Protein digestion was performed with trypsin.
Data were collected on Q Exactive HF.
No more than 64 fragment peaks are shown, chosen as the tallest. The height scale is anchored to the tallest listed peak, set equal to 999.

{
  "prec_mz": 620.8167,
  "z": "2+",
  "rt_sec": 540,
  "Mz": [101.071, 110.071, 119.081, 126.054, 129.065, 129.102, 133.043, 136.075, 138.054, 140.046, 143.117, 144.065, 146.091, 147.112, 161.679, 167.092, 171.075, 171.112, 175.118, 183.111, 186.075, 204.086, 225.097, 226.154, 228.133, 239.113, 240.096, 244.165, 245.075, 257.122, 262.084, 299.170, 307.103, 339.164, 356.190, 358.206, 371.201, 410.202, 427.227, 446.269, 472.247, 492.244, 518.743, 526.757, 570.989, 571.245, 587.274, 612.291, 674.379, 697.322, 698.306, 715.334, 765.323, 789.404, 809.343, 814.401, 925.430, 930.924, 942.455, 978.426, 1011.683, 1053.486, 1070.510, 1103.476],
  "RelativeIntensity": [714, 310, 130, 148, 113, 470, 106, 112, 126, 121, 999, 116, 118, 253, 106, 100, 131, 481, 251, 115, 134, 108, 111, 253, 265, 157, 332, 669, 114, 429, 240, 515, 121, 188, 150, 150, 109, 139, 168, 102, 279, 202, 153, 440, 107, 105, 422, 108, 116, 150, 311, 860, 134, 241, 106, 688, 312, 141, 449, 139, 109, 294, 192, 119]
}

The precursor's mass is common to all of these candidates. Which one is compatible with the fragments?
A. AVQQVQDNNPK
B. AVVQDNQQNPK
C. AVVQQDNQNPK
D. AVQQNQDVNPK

A - AVQQVQDNNPK.

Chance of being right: 0.99
Peak identities: 101.07 immonium Q, 129.10 y1-H2O, 143.12 a2, 147.11 y1, 171.11 b2, 226.15 y2-H2O, 228.13 internal VQ, 244.17 y2, 257.12 internal QQ, 299.17 b3, 356.19 internal VQQ, 358.21 y3, 410.20 b4-NH3, 427.23 b4, 472.25 y4, 526.76 y9-H2O²⁺, 587.27 y5, 697.32 y6-H2O, 698.31 y6-NH3, 715.33 y6, 814.40 y7, 925.43 y8-NH3, 942.46 y8, 1053.49 y9-NH3, 1070.51 y9